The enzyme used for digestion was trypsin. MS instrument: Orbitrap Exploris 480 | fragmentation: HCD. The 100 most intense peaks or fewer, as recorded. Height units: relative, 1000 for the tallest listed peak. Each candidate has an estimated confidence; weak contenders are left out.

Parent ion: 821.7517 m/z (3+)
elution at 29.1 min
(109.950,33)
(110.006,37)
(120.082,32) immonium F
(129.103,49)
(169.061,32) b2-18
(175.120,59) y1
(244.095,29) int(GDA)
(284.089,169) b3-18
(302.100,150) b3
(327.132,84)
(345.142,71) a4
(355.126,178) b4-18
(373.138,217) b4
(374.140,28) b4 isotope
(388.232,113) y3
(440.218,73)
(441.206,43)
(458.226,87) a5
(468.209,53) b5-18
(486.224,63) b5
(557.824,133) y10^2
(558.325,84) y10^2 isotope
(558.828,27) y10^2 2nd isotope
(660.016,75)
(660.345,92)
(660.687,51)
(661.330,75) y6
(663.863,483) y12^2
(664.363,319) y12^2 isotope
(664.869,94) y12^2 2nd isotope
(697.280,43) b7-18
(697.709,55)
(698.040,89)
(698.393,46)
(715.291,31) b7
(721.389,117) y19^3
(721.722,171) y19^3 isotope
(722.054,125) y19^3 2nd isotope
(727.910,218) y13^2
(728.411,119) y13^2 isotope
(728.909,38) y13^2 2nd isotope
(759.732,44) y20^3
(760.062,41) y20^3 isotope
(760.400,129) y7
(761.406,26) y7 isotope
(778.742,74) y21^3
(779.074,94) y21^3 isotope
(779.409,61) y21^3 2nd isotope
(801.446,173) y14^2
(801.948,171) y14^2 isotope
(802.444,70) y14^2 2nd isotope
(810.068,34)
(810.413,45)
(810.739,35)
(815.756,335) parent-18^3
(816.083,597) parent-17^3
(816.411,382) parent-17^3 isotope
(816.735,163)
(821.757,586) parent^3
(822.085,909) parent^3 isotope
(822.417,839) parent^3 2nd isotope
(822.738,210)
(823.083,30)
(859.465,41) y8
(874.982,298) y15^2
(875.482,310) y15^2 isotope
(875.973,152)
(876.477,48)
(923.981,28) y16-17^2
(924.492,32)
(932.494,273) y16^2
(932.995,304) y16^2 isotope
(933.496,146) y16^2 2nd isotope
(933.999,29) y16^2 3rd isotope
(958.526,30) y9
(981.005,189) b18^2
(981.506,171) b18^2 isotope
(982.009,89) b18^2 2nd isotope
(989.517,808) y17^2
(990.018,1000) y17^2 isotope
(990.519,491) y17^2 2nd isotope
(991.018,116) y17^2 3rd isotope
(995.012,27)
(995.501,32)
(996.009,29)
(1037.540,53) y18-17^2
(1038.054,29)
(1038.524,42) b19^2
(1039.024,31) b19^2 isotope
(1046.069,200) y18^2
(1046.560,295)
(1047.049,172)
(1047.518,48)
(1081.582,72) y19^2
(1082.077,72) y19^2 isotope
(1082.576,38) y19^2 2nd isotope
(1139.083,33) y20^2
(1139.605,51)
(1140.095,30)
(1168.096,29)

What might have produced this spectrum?
EGDAINDFFKPDRVVVGTDNVR
Estimated probability: 0.99